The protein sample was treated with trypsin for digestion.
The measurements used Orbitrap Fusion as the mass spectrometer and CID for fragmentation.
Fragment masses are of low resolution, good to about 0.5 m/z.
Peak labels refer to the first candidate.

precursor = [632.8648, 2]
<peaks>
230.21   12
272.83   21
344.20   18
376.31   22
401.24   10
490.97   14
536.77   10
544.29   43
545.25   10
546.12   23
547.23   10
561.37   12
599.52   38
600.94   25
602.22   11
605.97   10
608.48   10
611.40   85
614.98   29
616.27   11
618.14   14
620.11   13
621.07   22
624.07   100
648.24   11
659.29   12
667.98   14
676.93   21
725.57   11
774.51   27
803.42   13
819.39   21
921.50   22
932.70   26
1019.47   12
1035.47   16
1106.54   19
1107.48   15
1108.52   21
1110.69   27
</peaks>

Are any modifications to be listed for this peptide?
Yes. Modification(s): a TMT 6/10/11-plex tag on the N-terminus and acetylation on K5.

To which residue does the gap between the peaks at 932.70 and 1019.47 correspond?
A difference of 86.77 is observed; it matches serine (S), residue mass 87.03.

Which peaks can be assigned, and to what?
  616.27 y5+
  774.51 y7+ +GT
  921.50 y8+ +F
  344.20 b1+ +(+229.16)-N
  819.39 b5+
  932.70 b6+ +I
  1019.47 b7+ +S
  624.07 p-H2O++

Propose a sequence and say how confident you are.
(+229.16)-NFGTK(+42.01)ISAR - 99%